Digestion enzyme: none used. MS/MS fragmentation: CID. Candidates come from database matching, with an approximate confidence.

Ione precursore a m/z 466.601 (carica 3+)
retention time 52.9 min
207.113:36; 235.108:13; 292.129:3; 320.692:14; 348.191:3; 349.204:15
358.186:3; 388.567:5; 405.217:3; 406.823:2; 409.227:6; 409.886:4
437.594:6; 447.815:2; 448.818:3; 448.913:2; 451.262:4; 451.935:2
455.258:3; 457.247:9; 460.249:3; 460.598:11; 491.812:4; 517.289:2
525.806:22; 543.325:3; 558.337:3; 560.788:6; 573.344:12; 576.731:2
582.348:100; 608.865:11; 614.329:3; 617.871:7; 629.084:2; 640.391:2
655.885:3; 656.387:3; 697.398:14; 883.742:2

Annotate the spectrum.
207.113 is a2; 235.108 is b2; 348.191 is b3; 388.567 is y9(3+); 405.217 is y6(2+); 437.594 is y10(3+); 460.598 is parent-H2O(3+); 517.289 is y8-NH3(2+); 525.806 is y8(2+); 558.337 is b9(2+); 573.344 is y9-H2O(2+); 582.348 is y9(2+); 608.865 is b10(2+); 655.885 is y10(2+); 656.387 is y10(2+) iso1

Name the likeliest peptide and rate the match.
SFLIKRNKQTY
Confidence: very strong, 99%